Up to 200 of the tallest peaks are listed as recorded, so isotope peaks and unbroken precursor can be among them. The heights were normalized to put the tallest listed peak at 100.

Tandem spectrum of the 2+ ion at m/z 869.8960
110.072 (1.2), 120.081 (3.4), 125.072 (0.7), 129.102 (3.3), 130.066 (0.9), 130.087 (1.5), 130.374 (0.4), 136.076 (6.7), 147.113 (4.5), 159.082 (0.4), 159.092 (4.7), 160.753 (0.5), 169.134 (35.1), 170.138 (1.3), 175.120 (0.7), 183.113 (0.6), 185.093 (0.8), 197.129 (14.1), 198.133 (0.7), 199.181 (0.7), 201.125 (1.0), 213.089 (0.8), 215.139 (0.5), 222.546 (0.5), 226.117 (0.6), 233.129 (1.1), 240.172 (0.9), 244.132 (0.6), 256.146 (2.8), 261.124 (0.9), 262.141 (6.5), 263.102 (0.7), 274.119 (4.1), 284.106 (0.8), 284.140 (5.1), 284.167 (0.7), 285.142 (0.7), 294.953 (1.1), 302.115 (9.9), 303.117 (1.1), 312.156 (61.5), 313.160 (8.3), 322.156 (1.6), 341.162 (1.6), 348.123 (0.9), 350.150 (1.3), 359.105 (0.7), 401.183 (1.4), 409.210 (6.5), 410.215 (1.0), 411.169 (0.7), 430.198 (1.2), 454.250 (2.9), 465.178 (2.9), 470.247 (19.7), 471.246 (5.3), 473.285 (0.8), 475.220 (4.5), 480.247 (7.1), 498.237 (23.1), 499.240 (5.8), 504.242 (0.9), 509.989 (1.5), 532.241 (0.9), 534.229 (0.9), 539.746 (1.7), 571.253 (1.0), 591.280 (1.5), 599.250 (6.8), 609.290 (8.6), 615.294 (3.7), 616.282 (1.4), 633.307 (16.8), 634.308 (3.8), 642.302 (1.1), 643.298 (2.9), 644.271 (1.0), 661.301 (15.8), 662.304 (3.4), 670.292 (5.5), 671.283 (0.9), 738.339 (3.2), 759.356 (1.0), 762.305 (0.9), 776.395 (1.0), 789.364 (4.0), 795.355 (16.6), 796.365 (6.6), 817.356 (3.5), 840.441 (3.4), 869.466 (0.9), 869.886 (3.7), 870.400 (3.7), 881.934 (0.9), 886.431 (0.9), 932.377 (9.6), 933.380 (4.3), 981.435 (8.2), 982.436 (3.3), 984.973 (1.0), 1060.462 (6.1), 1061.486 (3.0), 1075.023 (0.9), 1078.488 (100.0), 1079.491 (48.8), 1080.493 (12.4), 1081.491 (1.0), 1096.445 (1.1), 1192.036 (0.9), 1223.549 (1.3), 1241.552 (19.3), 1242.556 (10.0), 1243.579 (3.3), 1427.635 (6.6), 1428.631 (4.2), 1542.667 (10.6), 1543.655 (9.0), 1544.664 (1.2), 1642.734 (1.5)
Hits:
1) PVDWYPWGQ(deam)EAFDK [99%]
PTMs: deamidation on Q9
Formula: C84H107N17O24
Calculated mass: 1737.7675 Da
Error: +5.7 ppm
Source protein: Spermatogenesis-associated protein 20 (SPATA20, Q8TB22)
Protein positions: 80-93
Taxon: Homo sapiens
Neutral mass: 1737.777 Da
Residues whose order the peaks leave open: P1-V2
Peak annotations: 147.11 [y_1], 262.14 [y_2], 409.21 [y_3], 480.25 [y_4], 609.29 [y_5], 738.34 [y_6], 795.36 [y_7], 981.44 [y_8], 1078.49 [y_9], 539.75 [y_9(2+)], 1241.55 [y_10], 1427.64 [y_11], 1542.67 [y_12], 197.13 [b_2], 312.16 [b_3], 498.24 [b_4], 661.30 [b_5], 129.10 [y_1-H2O], 130.09 [y_1-NH3], 244.13 [y_2-H2O], 591.28 [y_5-H2O], 1223.55 [y_10-H2O], 169.13 [a_2], 633.31 [a_5], 233.13 [internal-YP-CO], 256.15 [internal-PW-CO], 261.12 [internal-YP], 263.10 [internal-FD], 274.12 [internal-DW-CO], 284.14 [internal-PW], 302.12 [internal-DW], 322.16 [internal-WY-CO], 341.16 [internal-PWG], 350.15 [internal-WY], 401.18 [internal-VDW], 465.18 [internal-DWY], 599.25 [internal-PWGQ(deam)E], 120.08 [imm F], 136.08 [imm Y], 159.09 [imm W], 170.14 [a_2 iso1], 198.13 [b_2 iso1], 285.14 [internal-PW iso1], 303.12 [internal-DW iso1], 313.16 [b_3 iso1], 410.22 [y_3 iso1], 499.24 [b_4 iso1], 634.31 [a_5 iso1], 662.30 [b_5 iso1], 796.37 [y_7 iso1], 982.44 [y_8 iso1], 1079.49 [y_9 iso1], 1080.49 [y_9 iso2], 1081.49 [y_9 iso3], 1242.56 [y_10 iso1], 1428.63 [y_11 iso1]

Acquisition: The sample derives from Homo sapiens. The fragments were produced by HCD.